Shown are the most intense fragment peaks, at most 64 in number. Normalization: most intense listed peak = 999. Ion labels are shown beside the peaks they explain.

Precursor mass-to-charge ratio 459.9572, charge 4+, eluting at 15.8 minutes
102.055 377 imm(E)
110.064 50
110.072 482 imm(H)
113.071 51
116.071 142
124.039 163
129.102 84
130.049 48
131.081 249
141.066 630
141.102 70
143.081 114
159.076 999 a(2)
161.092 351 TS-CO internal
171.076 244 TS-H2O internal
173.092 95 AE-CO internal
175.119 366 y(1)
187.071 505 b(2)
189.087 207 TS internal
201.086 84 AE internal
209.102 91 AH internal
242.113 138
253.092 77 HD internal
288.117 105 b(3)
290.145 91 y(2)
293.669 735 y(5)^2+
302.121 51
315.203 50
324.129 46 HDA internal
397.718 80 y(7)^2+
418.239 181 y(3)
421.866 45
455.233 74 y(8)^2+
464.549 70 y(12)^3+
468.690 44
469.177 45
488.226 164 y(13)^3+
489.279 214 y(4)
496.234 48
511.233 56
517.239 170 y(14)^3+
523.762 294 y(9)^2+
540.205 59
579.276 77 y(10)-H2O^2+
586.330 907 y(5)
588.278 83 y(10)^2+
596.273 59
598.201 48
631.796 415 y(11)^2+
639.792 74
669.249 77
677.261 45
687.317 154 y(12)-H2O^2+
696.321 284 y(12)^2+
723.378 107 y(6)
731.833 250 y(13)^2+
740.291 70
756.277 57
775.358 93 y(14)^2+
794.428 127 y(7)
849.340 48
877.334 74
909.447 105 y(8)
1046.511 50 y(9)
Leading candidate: GETSAESEHDAHPAKDR
Confidence in the match: almost certain
Modified residues: none
Molecular formula: C73H113N25O31
Theoretical neutral mass: 1835.8034 Da
Protein: Na(+)/H(+) exchange regulatory cofactor NHE-RF3 (Pdzk1, Q9JIL4)
Position in protein: 486-502
Protein's organism: Mus musculus
Residues the ladder does not order: G1-E2

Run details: Biological source: Mus musculus. Conditions of this sample: genotype: wild type; material: kidney; extract: integral membrane fraction (carbonate-extracted); time: adult. Protein digestion was performed with trypsin.